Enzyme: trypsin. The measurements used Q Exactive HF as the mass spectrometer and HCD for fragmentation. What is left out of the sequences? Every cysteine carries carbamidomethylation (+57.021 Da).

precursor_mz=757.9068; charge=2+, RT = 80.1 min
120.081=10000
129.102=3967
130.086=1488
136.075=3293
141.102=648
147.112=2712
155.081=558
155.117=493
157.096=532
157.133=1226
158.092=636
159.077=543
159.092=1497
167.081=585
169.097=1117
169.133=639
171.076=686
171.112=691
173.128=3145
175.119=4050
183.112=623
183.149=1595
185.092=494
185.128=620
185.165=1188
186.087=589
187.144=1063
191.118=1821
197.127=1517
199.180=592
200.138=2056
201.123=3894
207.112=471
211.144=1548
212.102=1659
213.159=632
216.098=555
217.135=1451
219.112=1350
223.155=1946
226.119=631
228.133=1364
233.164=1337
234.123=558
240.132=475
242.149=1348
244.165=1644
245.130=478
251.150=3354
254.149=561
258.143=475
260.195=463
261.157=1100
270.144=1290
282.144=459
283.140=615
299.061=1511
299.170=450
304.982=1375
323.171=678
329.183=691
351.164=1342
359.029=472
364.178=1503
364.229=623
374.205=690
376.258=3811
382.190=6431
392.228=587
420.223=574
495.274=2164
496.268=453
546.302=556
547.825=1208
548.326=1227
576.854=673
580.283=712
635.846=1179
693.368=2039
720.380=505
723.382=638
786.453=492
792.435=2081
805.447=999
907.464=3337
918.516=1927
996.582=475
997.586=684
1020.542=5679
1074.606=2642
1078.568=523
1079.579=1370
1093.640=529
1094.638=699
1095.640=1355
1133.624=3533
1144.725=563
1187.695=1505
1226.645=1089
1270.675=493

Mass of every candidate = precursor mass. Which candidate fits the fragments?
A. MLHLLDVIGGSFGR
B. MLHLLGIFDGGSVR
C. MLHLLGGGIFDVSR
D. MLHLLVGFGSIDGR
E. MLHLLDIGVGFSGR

A; MLHLLDVIGGSFGR.

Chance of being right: 0.99
Annotation: 120.08 -> imm. F, 158.09 -> y1-NH3, 175.12 -> y1, 217.14 -> a2, 228.13 -> int IGG, 245.13 -> b2, 364.18 -> b3-H2O, 382.19 -> b3, 495.27 -> b4, 580.28 -> y6, 635.85 -> y12²⁺, 693.37 -> y7, 723.38 -> b6, 792.44 -> y8, 907.46 -> y9, 1020.54 -> y10, 1133.62 -> y11, 1270.68 -> y12